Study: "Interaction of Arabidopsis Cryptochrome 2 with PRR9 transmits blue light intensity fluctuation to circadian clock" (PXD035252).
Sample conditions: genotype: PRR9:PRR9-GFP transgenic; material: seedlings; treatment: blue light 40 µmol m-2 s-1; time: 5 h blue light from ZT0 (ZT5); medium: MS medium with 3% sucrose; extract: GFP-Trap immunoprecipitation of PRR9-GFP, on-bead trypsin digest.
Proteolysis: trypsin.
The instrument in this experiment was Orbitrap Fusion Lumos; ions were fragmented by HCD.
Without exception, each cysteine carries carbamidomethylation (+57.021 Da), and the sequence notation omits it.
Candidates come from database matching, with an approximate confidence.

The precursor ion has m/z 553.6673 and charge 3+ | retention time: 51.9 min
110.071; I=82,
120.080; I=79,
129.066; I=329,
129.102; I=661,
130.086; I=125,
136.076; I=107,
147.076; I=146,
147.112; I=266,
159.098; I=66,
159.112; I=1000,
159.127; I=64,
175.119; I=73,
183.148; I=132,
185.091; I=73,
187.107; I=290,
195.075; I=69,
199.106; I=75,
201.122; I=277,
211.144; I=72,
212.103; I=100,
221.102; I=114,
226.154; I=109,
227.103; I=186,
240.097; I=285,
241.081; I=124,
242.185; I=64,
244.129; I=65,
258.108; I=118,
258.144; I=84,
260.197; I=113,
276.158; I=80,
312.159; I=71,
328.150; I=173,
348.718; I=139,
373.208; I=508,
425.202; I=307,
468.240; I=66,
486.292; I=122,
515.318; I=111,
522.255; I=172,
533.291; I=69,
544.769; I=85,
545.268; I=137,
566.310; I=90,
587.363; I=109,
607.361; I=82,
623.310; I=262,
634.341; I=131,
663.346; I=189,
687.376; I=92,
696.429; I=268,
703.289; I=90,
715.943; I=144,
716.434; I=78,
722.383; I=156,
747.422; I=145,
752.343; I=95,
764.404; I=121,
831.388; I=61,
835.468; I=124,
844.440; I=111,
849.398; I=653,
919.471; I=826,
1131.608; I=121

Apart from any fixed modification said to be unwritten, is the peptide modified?
The answer is no.

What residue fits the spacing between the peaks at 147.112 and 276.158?
A difference of 129.046 is observed; it matches glutamate (E), residue mass 129.043.

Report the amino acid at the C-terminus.
It is lysine (K).

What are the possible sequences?
DLKEHVIKPIIPEK
ID confidence: 0.99

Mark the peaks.
m/z 110.071: immonium H
m/z 129.102: y1-H2O
m/z 130.086: y1-NH3
m/z 147.112: y1
m/z 187.107: y3++
m/z 201.122: a2
m/z 258.144: y2-H2O
m/z 276.158: y2
m/z 312.159: b5++
m/z 348.718: y6++
m/z 373.208: y3
m/z 468.240: b4-H2O
m/z 486.292: y4
m/z 587.363: b10++
m/z 623.310: b5
m/z 696.429: y6
m/z 715.943: y12++
m/z 722.383: b6
m/z 835.468: b7
Apparently also in the isolation window: SVGDLTSADLK, 2+, precursor 553.29. Ions: b3 244.129, y2 260.197, y5 533.291, y6 634.341, y7 747.422, y9 919.471